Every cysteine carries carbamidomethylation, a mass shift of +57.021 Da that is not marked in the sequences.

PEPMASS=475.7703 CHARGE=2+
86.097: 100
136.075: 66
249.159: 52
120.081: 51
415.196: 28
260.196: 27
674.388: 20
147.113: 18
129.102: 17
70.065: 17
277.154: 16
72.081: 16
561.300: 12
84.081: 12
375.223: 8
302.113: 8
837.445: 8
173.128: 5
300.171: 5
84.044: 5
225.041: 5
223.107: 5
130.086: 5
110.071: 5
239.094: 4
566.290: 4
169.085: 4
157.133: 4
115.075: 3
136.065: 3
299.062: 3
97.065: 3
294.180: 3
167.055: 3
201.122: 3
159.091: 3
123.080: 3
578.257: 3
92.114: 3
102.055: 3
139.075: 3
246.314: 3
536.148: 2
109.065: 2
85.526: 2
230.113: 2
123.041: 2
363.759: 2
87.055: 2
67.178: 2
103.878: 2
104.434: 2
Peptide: LYLWDIK
Probability: 0.99
Modifications: none
Calculated monoisotopic mass: 949.5273 Da
Bonds covered: 6 of 6
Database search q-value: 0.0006
Protein match: cAMP-dependent protein kinase (MEDL_6156, A0A8S3Q8I4)
Location: 75-81
Residues whose order the peaks leave open: none
Explained peaks: {"147.113": "y1+ +K", "260.196": "y2+ +I", "375.223": "y3+ +D", "561.300": "y4+ +W", "674.388": "y5+ +L", "837.445": "y6+ +Y", "277.154": "b2+ +LY", "129.102": "y1-H2O+", "130.086": "y1-NH3+", "249.159": "a2+", "300.171": "internal-LW", "302.113": "internal-WD", "415.196": "internal-LWD", "578.257": "internal-YLWD", "84.081": "Imm-K-NH3", "86.097": "Imm-L/I", "136.075": "Imm-Y", "159.091": "Imm-W"}

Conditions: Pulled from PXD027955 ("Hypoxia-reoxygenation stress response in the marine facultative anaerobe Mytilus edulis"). The material is from Mytilus edulis. Experimental condition: material: digestive gland mitochondria; extract: phosphoprotein enrichment; treatment: hypoxia-reoxygenation (10 min anoxia, 15 min reoxygenation). The proteins were cleaved with trypsin. Note that the instrument was Q Exactive.